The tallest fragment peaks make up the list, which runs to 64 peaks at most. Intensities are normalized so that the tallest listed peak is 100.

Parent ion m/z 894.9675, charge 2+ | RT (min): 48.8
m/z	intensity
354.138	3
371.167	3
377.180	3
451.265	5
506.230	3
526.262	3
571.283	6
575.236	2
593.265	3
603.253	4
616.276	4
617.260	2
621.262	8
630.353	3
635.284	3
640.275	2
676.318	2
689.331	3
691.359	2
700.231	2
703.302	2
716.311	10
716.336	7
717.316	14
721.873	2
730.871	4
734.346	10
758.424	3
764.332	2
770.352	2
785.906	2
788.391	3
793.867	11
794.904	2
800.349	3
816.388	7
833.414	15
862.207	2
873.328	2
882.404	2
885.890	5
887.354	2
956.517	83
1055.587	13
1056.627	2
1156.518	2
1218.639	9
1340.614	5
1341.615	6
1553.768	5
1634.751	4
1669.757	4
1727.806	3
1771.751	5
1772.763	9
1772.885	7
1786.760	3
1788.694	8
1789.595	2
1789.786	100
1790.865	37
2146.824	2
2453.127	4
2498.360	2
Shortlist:
1) ISQQNYVPTQQDVLR: 0.99
PTMs: none
Formula: C77H125N23O26
Precursor mass error: +2.1 ppm
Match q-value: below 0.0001
Interpreted peaks: 630.353 -> y5, 758.424 -> y6, 956.517 -> y8, 1055.587 -> y9, 1218.639 -> y10, 730.871 -> y12^2+, 794.904 -> y13^2+, 571.283 -> b5, 734.346 -> b6, 833.414 -> b7, 721.873 -> y12-H2O^2+, 785.906 -> y13-H2O^2+, 716.336 -> b6-H2O, 717.316 -> b6-NH3, 816.388 -> b7-NH3, 371.167 -> internal QQN, 377.180 -> internal NYV

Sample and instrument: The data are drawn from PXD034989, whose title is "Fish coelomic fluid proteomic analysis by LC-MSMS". Protein cleavage by trypsin. Source instrument: timsTOF Pro.